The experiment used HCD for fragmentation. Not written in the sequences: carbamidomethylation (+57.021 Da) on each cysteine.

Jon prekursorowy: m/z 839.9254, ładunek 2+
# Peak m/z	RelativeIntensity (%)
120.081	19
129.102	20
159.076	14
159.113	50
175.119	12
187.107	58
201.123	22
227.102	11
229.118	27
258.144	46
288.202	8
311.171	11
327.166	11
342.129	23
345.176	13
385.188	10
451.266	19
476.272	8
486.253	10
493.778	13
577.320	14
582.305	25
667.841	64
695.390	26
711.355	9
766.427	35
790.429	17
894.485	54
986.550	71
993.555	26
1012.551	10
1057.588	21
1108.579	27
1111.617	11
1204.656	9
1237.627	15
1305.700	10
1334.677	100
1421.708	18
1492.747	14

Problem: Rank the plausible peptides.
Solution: SVASPEDVQALMYLR
Match confidence: high

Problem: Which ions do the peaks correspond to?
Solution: 159.076 (int(AS)), 159.113 (a2+), 175.119 (y1+), 187.107 (b2+), 227.102 (int(PE)), 258.144 (b3+), 288.202 (y2+), 327.166 (b4-H2O+), 342.129 (int(PED)), 345.176 (b4+), 451.266 (y3+), 582.305 (y4+), 667.841 (y11++), 695.390 (y5+), 711.355 (y12++), 766.427 (y6+), 894.485 (y7+), 993.555 (y8+), 1108.579 (y9+), 1237.627 (y10+), 1334.677 (y11+), 1421.708 (y12+), 1492.747 (y13+)

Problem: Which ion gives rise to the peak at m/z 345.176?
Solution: What appears at m/z 345.176 is b4+, namely the first 4 residues (SVAS), charge 1+.

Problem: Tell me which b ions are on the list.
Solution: b2, b3 and b4.